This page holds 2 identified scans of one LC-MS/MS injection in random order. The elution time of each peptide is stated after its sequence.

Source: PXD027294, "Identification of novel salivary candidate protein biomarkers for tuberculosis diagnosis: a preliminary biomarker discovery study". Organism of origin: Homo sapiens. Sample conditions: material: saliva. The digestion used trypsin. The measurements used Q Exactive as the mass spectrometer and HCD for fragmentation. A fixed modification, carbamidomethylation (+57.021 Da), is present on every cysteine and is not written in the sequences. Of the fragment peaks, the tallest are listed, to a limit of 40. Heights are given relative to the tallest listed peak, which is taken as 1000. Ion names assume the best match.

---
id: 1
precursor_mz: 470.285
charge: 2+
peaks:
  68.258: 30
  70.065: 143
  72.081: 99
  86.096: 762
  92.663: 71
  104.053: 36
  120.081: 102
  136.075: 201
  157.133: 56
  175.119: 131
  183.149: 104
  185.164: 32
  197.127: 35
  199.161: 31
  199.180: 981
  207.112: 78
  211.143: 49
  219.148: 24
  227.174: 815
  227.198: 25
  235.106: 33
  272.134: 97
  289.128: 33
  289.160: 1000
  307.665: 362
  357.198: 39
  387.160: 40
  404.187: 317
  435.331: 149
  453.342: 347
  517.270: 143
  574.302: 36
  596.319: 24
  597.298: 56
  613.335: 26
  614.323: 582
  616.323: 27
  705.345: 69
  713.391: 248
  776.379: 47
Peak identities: y(1) at 175.119, y(2) at 289.160, y(3) at 404.187, y(4) at 517.270, y(5) at 614.323, y(5)^2 at 307.665, y(6) at 713.391, y(6)^2 at 357.198, b(2) at 227.174, y(2)-17 at 272.134, y(3)-17 at 387.160, y(5)-17 at 597.298, a(2) at 199.180, int(PL-28) at 183.149, int(VP) at 197.127, int(PL) at 211.143, imm. P at 70.065, imm. V at 72.081, imm. L/I at 86.096
Top candidate: IIVPLN[+0.9840]NR
ID confidence: near certain, 99%
Could also be: none
RT (min): 43.7

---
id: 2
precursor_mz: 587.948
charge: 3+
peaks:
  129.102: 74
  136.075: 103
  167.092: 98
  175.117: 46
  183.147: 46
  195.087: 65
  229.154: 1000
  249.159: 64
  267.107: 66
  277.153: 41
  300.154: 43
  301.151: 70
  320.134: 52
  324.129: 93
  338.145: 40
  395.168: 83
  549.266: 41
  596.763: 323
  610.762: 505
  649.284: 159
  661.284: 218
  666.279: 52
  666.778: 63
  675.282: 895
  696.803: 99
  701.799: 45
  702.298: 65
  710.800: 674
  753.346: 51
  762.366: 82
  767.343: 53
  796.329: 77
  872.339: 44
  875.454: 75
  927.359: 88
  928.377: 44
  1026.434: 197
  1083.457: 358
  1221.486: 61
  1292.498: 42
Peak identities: y(2) at 229.154, b(3) at 301.151, b(5) at 549.266, b(7) at 796.329, b(8) at 927.359, b(9) at 1026.434, b(10) at 1083.457, b(11)^2 at 610.762, b(12)^2 at 675.282, b(13)^2 at 710.800, b(14)^2 at 767.343, b(12)-18^2 at 666.279, b(13)-18^2 at 701.799, int(GH-28) at 167.092, int(GH) at 195.087, int(HE) at 267.107, int(HEA-18) at 320.134, int(GHE) at 324.129, int(HEA) at 338.145, int(GHEA) at 395.168, b(12)-18^2+i at 666.778, b(13)-18^2+i at 702.298
Top candidate: KGDTFSCMVGHEALPL
ID confidence: near certain, 99%
Could also be: none
RT (min): 64.1